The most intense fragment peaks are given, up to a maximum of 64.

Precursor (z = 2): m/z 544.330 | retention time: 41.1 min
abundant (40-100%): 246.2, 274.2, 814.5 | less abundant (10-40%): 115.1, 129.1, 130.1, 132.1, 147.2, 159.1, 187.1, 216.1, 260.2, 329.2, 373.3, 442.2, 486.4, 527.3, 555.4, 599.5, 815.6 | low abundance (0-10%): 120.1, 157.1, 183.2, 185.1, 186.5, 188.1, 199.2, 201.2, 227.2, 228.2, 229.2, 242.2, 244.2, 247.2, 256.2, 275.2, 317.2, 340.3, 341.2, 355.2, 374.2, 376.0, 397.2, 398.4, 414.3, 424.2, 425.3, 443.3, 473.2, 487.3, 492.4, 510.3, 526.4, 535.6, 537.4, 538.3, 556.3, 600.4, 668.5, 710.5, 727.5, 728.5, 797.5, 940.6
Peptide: SWSQLLLLK (99%)
Calculated monoisotopic mass: 1086.6437 Da | Backbone bonds with an ion: 7 of 8 | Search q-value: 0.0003 | Source protein: Tumor necrosis factor ligand superfamily member 9 (Tnfsf9, P41274) | Location: 256-264 | Organism: Mus musculus
Fragment ions: {"147.2": "y1 +K", "260.2": "y2 +L", "373.3": "y3 +L", "486.4": "y4 +L", "599.5": "y5 +L", "727.5": "y6 +Q", "814.5": "y7 +S", "274.2": "b2 +SW", "129.1": "y1-H2O", "130.1": "y1-NH3", "242.2": "y2-H2O", "710.5": "y6-NH3", "797.5": "y7-NH3", "256.2": "b2-H2O", "246.2": "a2", "159.1": "imm W", "374.2": "y3 isotope", "600.4": "y5 isotope", "728.5": "y6 isotope", "815.6": "y7 isotope"}

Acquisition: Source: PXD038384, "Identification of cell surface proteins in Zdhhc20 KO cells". The sample derives from Mus musculus. Sample conditions: material: pancreatic cancer cells; genotype: wild type (parental); extract: cell surface biotinylation enrichment. Enzyme: trypsin. Which instrument and fragmentation? Orbitrap Fusion Lumos and HCD. Expect fragment mass errors of up to 0.5 m/z.